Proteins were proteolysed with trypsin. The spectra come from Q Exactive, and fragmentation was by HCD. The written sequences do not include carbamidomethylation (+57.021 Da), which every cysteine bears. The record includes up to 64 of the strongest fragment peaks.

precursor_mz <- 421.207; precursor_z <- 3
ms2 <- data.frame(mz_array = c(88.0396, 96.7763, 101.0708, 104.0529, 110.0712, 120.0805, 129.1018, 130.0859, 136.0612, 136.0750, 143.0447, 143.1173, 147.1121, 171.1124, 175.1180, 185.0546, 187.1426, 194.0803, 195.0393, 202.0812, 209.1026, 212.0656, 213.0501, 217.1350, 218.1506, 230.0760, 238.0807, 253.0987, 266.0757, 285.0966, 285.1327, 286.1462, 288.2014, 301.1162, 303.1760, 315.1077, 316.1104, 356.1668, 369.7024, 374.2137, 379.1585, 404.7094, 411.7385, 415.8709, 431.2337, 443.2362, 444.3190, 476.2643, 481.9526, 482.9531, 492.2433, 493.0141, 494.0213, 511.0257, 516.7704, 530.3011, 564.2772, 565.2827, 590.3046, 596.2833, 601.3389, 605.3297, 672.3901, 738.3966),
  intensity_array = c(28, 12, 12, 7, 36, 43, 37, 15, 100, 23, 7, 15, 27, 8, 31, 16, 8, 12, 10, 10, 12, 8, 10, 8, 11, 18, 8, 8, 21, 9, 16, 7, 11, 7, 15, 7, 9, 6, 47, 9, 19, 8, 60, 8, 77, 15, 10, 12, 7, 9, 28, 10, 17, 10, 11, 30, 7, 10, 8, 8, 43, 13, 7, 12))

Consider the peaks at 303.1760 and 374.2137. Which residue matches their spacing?
The peaks are 71.0377 apart, matching alanine (A) with residue mass 71.0371.

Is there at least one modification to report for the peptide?
No, nothing to report.

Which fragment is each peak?
175.1180 = y1 +R, 303.1760 = y2 +Q, 374.2137 = y3 +A, 431.2337 = y4 +G, 530.3011 = y5 +V, 601.3389 = y6 +A, 738.3966 = y7 +H, 369.7024 = y7²⁺, 443.2362 = y8²⁺ +F, 516.7704 = y9²⁺ +F, 230.0760 = b2 +DN, 286.1462 = y2-NH3, 565.2827 = y10-NH3²⁺, 212.0656 = b2-H2O, 213.0501 = b2-NH3, 88.0396 = a1, 202.0812 = a2, 143.1173 = int(AV-CO), 171.1124 = int(AV), 209.1026 = int(HA), 285.1327 = int(FH), 101.0708 = Imm-Q, 110.0712 = Imm-H, 120.0805 = Imm-F

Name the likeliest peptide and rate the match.
1) DNFFHAVGAQR, probability 0.99

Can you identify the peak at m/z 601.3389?
That peak, m/z 601.3389, is y6: the last 6 residues (AVGAQR), charge 1+.